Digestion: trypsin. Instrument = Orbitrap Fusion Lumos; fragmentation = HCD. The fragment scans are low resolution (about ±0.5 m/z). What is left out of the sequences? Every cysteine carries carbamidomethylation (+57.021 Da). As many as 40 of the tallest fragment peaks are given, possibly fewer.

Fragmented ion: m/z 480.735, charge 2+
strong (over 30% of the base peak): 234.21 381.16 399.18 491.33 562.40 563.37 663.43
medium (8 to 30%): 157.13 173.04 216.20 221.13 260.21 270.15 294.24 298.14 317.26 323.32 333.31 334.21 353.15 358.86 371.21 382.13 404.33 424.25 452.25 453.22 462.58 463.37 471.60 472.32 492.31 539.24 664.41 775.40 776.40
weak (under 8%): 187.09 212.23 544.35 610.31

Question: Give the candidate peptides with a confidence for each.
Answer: [Gln->pyro-Glu]-QDATASAVSK
Est. probability: 99%

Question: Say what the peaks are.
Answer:
mz,ion
216.20,y2-H2O
234.21,y2
270.15,a3
298.14,b3
333.31,y3
371.21,a4
381.16,b4-H2O
399.18,b4
404.33,y4
452.25,b5-H2O
491.33,y5
492.31,y5 isotope
539.24,b6-H2O
544.35,y6-H2O
562.40,y6
563.37,y6 isotope
610.31,b7-H2O
663.43,y7
664.41,y7 isotope

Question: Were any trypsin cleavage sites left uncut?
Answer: The peptide contains none.

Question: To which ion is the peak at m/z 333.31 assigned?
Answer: The ion at m/z 333.31 is y3, corresponding to the last 3 residues (VSK), charge 1+.

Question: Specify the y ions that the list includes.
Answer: y2, y3, y4, y5, y6 and y7.